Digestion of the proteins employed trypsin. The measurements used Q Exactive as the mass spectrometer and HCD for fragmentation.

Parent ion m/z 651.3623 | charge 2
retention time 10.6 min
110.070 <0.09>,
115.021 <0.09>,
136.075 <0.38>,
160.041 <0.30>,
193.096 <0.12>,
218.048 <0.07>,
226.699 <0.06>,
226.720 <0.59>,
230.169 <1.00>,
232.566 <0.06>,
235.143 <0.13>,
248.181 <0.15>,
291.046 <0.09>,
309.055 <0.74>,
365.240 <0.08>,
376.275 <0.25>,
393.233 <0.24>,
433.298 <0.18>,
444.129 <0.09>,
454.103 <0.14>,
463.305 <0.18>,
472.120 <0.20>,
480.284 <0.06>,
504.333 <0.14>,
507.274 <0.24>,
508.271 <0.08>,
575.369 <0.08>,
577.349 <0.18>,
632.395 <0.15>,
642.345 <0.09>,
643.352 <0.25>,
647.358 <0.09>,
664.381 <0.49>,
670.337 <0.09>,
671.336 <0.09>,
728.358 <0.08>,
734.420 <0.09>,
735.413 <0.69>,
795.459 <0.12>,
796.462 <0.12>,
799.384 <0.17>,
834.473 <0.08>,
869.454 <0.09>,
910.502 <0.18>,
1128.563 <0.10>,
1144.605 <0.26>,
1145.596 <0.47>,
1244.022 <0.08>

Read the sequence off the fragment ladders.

For precursor m/z 651.3623 and charge 2+: neutral mass 1300.710 Da.

We read the y series from the C-terminus, starting from water plus a proton (19.018):
y1 376.275: +357.257 = K(+229.16)
y2 433.298: +57.023 = G
y3 504.333: +71.035 = A
y4 575.369: +71.036 = A
y5 632.395: +57.026 = G
y6 795.459: +163.064 = Y
Gap between the last y ion and the whole peptide (MH+): 506.26 = a gap (could be N + Y, after taking off the terminal +229.16, in either order)

Reading from the N-terminal end, the b series starts at a proton (1.007):
b1 393.233: +392.226 = Y with the terminal +229.16
b2 507.274: +114.041 = N
b3 670.337: +163.063 = Y

Sequence matched: (tmt)-YNYGAAGK(tmt) (theoretical mass 1300.718 Da).

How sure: firm, 99%
Peaks accounted for:
| m/z | ion |
|---|---|
| 136.08 | Imm-Y |
| 230.17 | whole tag |
| 365.24 | a1+ |
| 376.28 | y1+ |
| 393.23 | b1+ |
| 433.30 | y2+ |
| 504.33 | y3+ |
| 507.27 | b2+ |
| 508.27 | b2+ M+1 |
| 575.37 | y4+ |
| 632.40 | y5+ |
| 670.34 | b3+ |
| 795.46 | y6+ |